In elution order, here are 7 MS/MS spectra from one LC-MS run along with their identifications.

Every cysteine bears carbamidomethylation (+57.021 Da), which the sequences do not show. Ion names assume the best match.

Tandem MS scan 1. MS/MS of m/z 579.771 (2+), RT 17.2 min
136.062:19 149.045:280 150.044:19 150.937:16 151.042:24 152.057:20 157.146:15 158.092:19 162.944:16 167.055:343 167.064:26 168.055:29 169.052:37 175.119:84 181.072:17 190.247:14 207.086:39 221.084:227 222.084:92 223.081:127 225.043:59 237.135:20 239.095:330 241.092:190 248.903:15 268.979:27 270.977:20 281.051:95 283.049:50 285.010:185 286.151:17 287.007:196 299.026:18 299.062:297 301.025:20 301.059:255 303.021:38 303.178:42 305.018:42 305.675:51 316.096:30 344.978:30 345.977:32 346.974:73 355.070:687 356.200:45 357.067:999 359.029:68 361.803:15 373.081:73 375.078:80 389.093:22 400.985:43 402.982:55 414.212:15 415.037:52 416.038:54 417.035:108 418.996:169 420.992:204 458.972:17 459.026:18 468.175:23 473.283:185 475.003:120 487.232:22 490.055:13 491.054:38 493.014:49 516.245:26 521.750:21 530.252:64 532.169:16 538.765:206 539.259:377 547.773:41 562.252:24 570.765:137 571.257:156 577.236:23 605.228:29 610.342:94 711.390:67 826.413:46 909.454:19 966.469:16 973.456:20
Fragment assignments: y1 at 175.12, y2 at 303.18, y4 at 473.28, y5 at 610.34, y5^2 at 305.68, y6 at 711.39, y6^2 at 356.20, y7 at 826.41, y8 at 973.46, y8^2 at 487.23, y2-17 at 286.15, y8-64 at 909.45, b3-17 at 316.10, b5-17 at 532.17, a2 at 158.09, prec-64^2 at 547.77, prec-18^2 at 570.77, prec-17^2 at 571.26
Best match: QGM[+15.9949]DTHGIQR (prob. 90%)
Molecular formula: C45H75N17O17S | Explained intensity: 13%

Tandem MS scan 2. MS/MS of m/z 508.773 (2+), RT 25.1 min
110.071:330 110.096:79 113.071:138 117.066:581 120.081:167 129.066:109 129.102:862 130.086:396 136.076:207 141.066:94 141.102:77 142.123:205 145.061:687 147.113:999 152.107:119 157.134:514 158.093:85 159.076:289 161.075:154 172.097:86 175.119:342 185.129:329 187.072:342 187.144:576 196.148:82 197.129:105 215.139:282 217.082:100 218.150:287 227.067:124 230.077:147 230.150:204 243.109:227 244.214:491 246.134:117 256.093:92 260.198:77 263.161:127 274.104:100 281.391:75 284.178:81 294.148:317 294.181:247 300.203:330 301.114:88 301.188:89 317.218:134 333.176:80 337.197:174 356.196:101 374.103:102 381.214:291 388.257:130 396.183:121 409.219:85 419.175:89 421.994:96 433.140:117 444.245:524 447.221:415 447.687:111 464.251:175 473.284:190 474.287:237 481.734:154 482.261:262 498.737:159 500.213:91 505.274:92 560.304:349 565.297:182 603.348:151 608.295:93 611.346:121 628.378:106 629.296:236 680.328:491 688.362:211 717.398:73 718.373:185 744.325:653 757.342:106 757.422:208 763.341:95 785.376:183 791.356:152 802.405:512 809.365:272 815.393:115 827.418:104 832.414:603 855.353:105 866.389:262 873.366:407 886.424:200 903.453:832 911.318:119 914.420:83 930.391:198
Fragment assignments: y1 at 147.11, y2 at 260.20, y3 at 317.22, y4 at 388.26, y6 at 603.35, y7 at 718.37, y8 at 832.41, y9 at 903.45, b2 at 185.13, b6 at 629.30, b8 at 757.34, y1-18 at 129.10, y1-17 at 130.09, y8-17 at 815.39, y9-17 at 886.42, b4-18 at 396.18, a2 at 157.13, internal AND at 301.11
Best match: LANDQSAGIK (prob. 99%)
Molecular formula: C42H73N13O16 | Explained intensity: 27%
Further peaks fit a co-eluting peptide: SGEDM[+15.9949]TSFK (2+), giving b2 at 145.06, b3 at 274.10, y2 at 294.18, y3 at 381.21, y4 at 482.26, y6 at 744.33, y7 at 873.37, y8 at 930.39

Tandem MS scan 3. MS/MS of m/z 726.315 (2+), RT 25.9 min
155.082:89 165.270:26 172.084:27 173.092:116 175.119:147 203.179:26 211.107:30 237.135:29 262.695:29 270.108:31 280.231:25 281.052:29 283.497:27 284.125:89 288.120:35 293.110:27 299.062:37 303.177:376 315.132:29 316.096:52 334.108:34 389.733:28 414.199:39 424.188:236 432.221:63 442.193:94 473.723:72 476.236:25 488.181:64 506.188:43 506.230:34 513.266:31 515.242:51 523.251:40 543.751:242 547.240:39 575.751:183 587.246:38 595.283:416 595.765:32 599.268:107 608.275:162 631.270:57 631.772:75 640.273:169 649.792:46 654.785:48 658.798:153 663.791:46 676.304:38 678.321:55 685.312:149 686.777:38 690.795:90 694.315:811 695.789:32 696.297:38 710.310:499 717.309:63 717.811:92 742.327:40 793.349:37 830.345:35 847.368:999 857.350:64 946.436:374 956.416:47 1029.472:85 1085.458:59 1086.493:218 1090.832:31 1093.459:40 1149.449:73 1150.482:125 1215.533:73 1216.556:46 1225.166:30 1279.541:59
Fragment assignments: y1 at 175.12, y2 at 303.18, y3 at 432.22, y4 at 595.28, y5 at 710.31, y6 at 847.37, y6^2 at 424.19, y7 at 946.44, y7^2 at 473.72, y8^2 at 547.24, y9^2 at 575.75, y10 at 1279.54, y10^2 at 640.27, y11^2 at 690.80, b2 at 173.09, b5 at 506.19, b8 at 857.35, b10 at 1149.45, y6-17 at 830.35, y8-64 at 1029.47, y8-64^2 at 515.24, y9-64 at 1086.49, y9-64^2 at 543.75, y10-64 at 1215.53, y10-64^2 at 608.28, y10-18^2 at 631.27, y11-64^2 at 658.80, b2-18 at 155.08, b3-18 at 284.13, b5-64 at 442.19, b5-18 at 488.18, b6-18 at 587.25, b7-64 at 678.32, b8-64 at 793.35, b9-64 at 956.42, b10-64 at 1085.46, prec-64^2 at 694.32, prec-18^2 at 717.31, internal VH at 237.14, internal TEG-18 at 270.11, internal TEG at 288.12, internal EGM[+15.9949]-18 at 316.10, internal EGM[+15.9949] at 334.11, y10-18^2+i at 631.77, prec-18^2+i at 717.81
Best match: ATEGM[+15.9949]VHDYEQR (prob. 99%)
Molecular formula: C59H90N18O23S | Explained intensity: 83%

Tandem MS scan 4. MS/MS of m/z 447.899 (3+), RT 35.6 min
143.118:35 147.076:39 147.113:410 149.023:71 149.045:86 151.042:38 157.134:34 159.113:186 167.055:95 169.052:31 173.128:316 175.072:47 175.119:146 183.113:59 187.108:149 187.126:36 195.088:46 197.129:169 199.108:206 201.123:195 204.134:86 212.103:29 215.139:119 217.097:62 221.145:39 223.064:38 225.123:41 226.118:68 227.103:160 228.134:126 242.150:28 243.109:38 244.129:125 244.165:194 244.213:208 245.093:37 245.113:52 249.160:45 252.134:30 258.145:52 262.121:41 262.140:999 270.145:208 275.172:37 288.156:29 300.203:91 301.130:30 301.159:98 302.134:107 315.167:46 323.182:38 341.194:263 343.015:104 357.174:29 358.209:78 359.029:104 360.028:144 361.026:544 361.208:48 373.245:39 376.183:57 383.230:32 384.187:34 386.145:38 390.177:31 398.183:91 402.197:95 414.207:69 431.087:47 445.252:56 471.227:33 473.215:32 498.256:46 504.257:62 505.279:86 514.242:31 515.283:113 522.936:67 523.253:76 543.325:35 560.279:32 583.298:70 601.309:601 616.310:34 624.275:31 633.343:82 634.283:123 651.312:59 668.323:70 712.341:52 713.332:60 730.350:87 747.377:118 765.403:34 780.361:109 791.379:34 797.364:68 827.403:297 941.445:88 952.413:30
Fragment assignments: y1 at 147.11, y2 at 204.13, y3 at 341.19, y4 at 504.26, y5 at 601.31, y5^2 at 301.16, y6 at 730.35, y7 at 827.40, y7^2 at 414.21, y8 at 941.45, y8^2 at 471.23, b2 at 201.12, b3 at 288.16, b5 at 515.28, y2-17 at 187.11, y3-18 at 323.18, y6-18 at 712.34, y6-17 at 713.33, b2-18 at 183.11, b3-18 at 270.15, b4-18 at 383.23, b5-17 at 498.26, a2 at 173.13, internal SIN at 315.17, internal PYH at 398.18, internal SSIN at 402.20, internal PEPYH at 624.28
Best match: ISSINPEPYHGK (prob. 99%)
Molecular formula: C60H92N16O19 | Explained intensity: 36%

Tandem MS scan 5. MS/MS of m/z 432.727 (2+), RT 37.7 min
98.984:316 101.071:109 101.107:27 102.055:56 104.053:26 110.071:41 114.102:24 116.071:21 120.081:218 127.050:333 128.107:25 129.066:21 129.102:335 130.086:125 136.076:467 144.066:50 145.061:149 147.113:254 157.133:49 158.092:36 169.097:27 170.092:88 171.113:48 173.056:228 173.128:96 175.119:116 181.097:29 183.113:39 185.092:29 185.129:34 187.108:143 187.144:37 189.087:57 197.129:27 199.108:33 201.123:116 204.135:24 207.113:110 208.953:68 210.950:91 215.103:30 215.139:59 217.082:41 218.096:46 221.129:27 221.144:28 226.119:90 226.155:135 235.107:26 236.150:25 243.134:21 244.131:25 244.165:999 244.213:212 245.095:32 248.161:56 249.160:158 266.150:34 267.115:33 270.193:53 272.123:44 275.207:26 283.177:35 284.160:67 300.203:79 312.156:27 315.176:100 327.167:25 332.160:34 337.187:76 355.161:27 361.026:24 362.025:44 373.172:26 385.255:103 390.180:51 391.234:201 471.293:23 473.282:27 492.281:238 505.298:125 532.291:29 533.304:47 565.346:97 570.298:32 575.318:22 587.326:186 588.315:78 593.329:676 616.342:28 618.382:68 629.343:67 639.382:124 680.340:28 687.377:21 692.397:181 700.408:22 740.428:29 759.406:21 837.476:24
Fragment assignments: y1 at 147.11, y2 at 244.17, y3 at 391.23, y4 at 492.28, y5 at 593.33, y6 at 692.40, b2 at 173.06, b3 at 272.12, b4 at 373.17, y1-18 at 129.10, y1-17 at 130.09, y2-18 at 226.16, y5-18 at 575.32, b4-18 at 355.16, a2 at 145.06, a3 at 244.13, imm(K) at 101.11, imm(F) at 120.08
Best match: GDVTTFPK (prob. 99%)
Molecular formula: C39H61N9O13 | Explained intensity: 41%

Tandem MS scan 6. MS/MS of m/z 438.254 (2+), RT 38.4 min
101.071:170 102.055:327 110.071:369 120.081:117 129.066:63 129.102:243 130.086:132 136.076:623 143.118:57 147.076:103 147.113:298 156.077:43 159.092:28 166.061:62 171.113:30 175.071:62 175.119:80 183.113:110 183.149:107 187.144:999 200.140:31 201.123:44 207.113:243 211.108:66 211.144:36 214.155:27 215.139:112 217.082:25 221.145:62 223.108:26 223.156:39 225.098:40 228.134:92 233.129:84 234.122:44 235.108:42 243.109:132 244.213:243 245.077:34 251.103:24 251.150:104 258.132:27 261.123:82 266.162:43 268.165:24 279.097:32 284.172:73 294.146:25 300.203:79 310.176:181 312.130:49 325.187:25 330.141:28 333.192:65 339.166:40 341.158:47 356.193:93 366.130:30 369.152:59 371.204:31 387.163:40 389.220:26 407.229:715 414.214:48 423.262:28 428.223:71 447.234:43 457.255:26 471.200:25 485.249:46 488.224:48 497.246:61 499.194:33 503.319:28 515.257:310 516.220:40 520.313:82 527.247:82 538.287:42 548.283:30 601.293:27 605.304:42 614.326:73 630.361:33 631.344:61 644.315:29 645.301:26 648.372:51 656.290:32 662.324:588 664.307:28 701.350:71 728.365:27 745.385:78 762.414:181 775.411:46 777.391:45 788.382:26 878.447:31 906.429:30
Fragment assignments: y1 at 147.11, y2 at 310.18, y3 at 407.23, y4 at 520.31, y5 at 648.37, y6 at 762.41, b2 at 228.13, b3 at 356.19, y1-18 at 129.10, y1-17 at 130.09, y3-18 at 389.22, y5-17 at 631.34, y6-17 at 745.39, b2-17 at 211.11, b3-17 at 339.17, a2 at 200.14, imm(Q) at 101.07, imm(Y) at 136.08
Best match: LNQIPYK (prob. 99%)
Molecular formula: C41H66N10O11 | Explained intensity: 32%
Further peaks fit a co-eluting peptide: AYLHPLGGSDEVSGSHK (4+), giving b2 at 235.11, y2 at 284.17, y3 at 371.20, y4 at 428.22, b4 at 485.25, y5 at 515.26, y6 at 614.33

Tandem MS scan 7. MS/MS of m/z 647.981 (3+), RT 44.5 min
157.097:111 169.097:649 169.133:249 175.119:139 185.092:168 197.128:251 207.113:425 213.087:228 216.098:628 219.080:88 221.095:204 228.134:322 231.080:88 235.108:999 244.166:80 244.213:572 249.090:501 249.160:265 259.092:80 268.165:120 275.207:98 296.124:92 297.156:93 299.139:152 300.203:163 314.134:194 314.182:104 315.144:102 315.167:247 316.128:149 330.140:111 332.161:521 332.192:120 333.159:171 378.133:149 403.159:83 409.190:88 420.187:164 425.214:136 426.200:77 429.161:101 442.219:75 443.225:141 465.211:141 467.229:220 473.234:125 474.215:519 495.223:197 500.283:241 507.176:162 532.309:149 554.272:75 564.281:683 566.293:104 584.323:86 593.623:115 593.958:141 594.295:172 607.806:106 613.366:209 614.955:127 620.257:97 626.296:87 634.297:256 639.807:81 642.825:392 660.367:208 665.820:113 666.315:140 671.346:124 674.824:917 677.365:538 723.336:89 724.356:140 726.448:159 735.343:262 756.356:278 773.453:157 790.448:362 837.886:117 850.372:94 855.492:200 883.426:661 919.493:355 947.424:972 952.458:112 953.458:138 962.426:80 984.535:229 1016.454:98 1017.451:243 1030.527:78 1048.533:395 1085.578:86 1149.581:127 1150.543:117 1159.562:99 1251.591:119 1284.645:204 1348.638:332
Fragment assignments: y2 at 275.21, y4 at 532.31, y5 at 660.37, y6 at 773.45, y9 at 1150.54, y10 at 1251.59, y10^2 at 626.30, y11 at 1348.64, y11^2 at 674.82, y12^2 at 756.36, y13^2 at 837.89, y15^3 at 614.96, b2 at 197.13, b3 at 268.17, b5 at 594.30, y11-64 at 1284.65, y11-64^2 at 642.83, y11-18^2 at 665.82, y11-17^2 at 666.32, y12-64^2 at 724.36, a2 at 169.13, a5 at 566.29
Best match: VPAYYPTDDM[+15.9949]IQEQKK (prob. 99%)
Molecular formula: C86H132N20O29S | Explained intensity: 21%
Further peaks fit a co-eluting peptide: M[+15.9949]TEELLGNM[+15.9949]VK (2+), giving b2 at 249.09, b3 at 378.13, b4 at 507.18, y5 at 564.28, b5 at 620.26, y6 at 677.37, y7 at 790.45, y8 at 919.49, y9 at 1048.53, y10 at 1149.58

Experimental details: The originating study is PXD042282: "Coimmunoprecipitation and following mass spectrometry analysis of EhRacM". Organism: Entamoeba histolytica HM-1:IMSS. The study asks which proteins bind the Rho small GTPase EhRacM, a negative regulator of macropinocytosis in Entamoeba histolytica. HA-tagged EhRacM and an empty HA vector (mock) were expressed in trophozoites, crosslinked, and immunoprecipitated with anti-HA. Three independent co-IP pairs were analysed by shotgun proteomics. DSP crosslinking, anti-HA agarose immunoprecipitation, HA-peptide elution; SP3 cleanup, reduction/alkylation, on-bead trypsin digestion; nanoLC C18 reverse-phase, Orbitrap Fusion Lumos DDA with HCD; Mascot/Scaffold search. Conditions of this sample: strain: HM-1:IMSS; material: trophozoites; genotype: empty vector (pEhEx-HA mock); treatment: DSP crosslinking; medium: BIS medium; extract: anti-HA co-immunoprecipitation eluate. Proteins were cut into peptides with trypsin. Spectra from Orbitrap Fusion Lumos.